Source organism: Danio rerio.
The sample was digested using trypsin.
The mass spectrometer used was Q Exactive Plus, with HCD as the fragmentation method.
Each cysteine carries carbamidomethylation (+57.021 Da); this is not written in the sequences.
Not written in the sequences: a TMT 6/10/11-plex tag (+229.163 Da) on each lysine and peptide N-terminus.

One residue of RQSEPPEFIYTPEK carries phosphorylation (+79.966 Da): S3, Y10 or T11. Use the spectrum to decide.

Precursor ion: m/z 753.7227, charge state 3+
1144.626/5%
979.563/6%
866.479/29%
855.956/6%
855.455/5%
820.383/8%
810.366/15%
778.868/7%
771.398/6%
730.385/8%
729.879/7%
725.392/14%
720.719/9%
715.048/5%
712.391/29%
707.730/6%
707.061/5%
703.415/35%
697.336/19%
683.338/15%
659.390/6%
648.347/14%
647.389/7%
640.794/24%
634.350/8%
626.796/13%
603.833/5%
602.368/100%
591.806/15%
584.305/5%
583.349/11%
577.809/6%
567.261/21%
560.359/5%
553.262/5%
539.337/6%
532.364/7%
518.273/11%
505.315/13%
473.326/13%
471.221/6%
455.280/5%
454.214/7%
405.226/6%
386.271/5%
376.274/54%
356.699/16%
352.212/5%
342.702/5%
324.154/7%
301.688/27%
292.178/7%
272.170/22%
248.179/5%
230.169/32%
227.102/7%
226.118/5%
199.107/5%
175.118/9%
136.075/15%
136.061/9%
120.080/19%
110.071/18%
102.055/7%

ion(s): b7++ at 567.261, b8++ at 640.794 and y5 at 866.479 | fits: S3 | does not fit: Y10. A fit to b8++ at 640.794, y4 at 703.415 and y5 at 866.479 is obtained with S3 and not with T11. S3 is the site: RQS(ph)EPPEFIYTPEK.

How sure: 0.99
Ions assigned:
y3: 602.368
y1: 376.274
y4: 703.415
whole tag: 230.169
y5: 866.479
b4-H3PO4: 712.391
y3++: 301.688
b8++: 640.794
b7++: 567.261
F immonium: 120.080
b9++: 697.336
b4-H3PO4++: 356.699
b4: 810.366
b8-H3PO4++: 591.806
Y immonium: 136.075
y10++: 725.392
b9-H3PO4++: 648.347
y2: 505.315
b3-H3PO4: 583.349
b7-H3PO4++: 518.273
b10-H3PO4++ iso1: 730.385
b11-H2O++: 820.383
b10-H3PO4++: 729.879
b3-H3PO4++: 292.178
b10++: 778.868
internal-EPP: 324.154
internal-EP: 227.102
E immonium: 102.055
b5++: 454.214
y6: 979.563
internal-PPEF: 471.221
b5-H3PO4++: 405.226
internal-PPEFI: 584.305
internal-EFIY: 553.262
y4++: 352.212
internal-TP: 199.107
b1: 386.271